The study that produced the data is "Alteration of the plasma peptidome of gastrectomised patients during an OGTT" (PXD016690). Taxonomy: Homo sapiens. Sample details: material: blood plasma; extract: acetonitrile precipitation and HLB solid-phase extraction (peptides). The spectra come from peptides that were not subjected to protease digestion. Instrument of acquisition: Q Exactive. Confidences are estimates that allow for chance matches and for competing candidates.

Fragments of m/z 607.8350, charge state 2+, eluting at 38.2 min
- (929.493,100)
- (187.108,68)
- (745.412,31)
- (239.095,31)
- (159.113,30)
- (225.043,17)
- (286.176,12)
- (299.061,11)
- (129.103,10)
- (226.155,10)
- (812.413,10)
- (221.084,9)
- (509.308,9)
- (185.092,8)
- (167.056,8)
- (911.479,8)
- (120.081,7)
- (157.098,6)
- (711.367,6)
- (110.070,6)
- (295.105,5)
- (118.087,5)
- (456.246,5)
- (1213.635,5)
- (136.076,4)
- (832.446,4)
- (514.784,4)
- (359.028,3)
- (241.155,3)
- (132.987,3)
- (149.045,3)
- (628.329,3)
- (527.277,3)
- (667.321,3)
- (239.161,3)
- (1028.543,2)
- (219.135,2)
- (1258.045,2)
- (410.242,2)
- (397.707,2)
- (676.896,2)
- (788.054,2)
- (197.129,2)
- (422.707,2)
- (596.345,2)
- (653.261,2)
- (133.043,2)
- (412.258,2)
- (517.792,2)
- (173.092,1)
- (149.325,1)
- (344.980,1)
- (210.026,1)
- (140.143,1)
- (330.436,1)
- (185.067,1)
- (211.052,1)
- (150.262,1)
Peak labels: y1 = 118.087, internal-PS-CO = 157.098, a2 = 159.113, internal-PS = 185.092, b2 = 187.108, internal-VP = 197.129, y2 = 219.135, internal-PK = 226.155, b3 = 286.176, internal-PSPK = 410.242, internal-SPKV = 412.258, y9-H2O^2 = 456.246, internal-PSPKV = 509.308, y10^2 = 514.784, internal-PSPKVS = 596.345, internal-PKVSDT = 628.329, y7 = 745.412, y8 = 832.446, y9-H2O = 911.479, y9 = 929.493
Peptide call: SVVPSPKVSDTV, probability 0.99
Mods: none; Molecular formula: C53H91N13O19; Precursor mass error: +0.0 ppm; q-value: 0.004; Neutral mass: 1213.655 Da; Order not fixed by the main ion series: S1-V2, P6-D10